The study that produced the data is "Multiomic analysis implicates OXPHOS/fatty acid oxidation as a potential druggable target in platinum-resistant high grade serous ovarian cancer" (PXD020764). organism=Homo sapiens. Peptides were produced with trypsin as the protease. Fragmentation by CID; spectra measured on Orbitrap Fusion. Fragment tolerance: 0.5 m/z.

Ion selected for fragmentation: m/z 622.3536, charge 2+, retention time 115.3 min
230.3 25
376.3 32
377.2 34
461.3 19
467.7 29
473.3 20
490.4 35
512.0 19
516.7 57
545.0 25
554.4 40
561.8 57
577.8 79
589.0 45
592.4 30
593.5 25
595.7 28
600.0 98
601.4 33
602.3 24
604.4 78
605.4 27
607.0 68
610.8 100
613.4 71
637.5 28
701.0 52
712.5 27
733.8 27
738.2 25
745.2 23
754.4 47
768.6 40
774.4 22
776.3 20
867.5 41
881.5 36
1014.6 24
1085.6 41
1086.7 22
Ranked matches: {"(+229.16)-FIFMLSTR": 0.90}
Modifications: a TMT 6/10/11-plex tag on the N-terminus
Molecular formula: C56[13C]4H95N12[15N]O13S
Calculated mass: 1242.6998 Da
Precursor mass error: -5.7 ppm
Matched intensity: 21%
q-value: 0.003
Protein match: SWI/SNF-related matrix-associated actin-dependent regulator of chromatin subfamily A member 1 (SMARCA1, P28370)
Protein's organism: Homo sapiens
Neutral mass: 1242.693 Da
Annotation:
- b1, 377.2
- b2, 490.4
- precursor-H2O++, 613.4
- b3, 637.5
- y6, 754.4
- b4, 768.6
- y7, 867.5
- b5, 881.5